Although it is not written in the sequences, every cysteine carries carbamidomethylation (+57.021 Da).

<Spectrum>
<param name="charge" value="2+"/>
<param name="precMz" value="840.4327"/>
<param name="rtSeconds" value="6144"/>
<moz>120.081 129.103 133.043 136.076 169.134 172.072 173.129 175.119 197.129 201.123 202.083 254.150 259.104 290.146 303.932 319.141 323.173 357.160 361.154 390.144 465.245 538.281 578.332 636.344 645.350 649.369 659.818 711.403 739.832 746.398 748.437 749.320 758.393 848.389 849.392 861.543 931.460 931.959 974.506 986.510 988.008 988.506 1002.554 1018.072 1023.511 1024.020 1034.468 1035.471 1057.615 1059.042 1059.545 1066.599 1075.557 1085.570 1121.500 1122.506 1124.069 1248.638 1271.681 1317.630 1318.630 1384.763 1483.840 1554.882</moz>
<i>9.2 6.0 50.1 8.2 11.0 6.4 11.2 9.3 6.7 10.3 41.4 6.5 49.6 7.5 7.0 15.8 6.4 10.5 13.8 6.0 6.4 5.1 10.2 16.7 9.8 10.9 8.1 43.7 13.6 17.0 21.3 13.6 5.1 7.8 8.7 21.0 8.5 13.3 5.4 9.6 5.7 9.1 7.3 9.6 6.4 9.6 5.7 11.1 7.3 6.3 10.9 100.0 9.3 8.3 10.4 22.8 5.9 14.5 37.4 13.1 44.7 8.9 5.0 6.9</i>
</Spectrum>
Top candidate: GNFIYVDIFEGHLR (confidence 90%)
Chemical formula: C79H114N20O21
Theoretical neutral mass: 1678.8467 Da
Mass error: +2.4 ppm
Share of listed intensity explained: 11%
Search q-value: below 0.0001
Measured neutral mass: 1678.851 Da
Peak annotations:
120.08 → imm F
136.08 → imm Y
172.07 → b2
175.12 → y1
319.14 → b3
746.40 → y12-NH3++
758.39 → y6
986.51 → y8
1085.57 → y9
1248.64 → y10
Another precursor seems to contribute: NSGMPPGAAAIAVLPVTLDTPMNRK [z=3] - b2 202.08, b3 259.10, b4 390.14, y5 645.35, y8 974.51, y9 1075.56, y11 1271.68, y12 1384.76, y13 1483.84

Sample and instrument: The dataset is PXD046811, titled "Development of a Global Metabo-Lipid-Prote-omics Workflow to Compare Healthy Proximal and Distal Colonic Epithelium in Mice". The biological material was derived from Mus musculus. Experimental condition: genotype: wild type; health: healthy. The protein sample was treated with trypsin for digestion. Recorded with HCD fragmentation (instrument: Q Exactive HF-X).